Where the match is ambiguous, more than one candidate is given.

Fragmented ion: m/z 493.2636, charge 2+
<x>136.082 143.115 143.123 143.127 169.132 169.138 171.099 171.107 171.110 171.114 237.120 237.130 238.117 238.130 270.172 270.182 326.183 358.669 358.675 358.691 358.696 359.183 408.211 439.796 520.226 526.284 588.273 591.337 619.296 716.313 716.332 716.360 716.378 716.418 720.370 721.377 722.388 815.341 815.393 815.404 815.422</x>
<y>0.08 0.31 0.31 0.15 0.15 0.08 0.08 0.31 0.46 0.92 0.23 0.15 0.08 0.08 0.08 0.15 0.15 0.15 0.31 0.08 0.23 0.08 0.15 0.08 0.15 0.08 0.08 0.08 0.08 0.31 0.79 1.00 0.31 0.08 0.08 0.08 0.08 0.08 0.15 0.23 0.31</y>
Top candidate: AVVPVEEDK (prob. 98%)
PTMs: none; Precursor error: -0.1 ppm; Bonds covered: 4 of 8; Stretches of unproven order: A1-V2, E6-K9
Fragment annotation:
  143.12 a2
  171.11 b2
  270.18 b3
  358.68 y6²⁺
  359.18 y6²⁺ isotope
  408.21 y7²⁺
  520.23 y4
  619.30 y5
  716.36 y6
  815.42 y7

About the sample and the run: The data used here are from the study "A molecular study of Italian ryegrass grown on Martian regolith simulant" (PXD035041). The sample was prepared from Lolium multiflorum. Sample details: material: root. The proteins underwent trypsin digestion. These spectra were measured on TripleTOF 6600.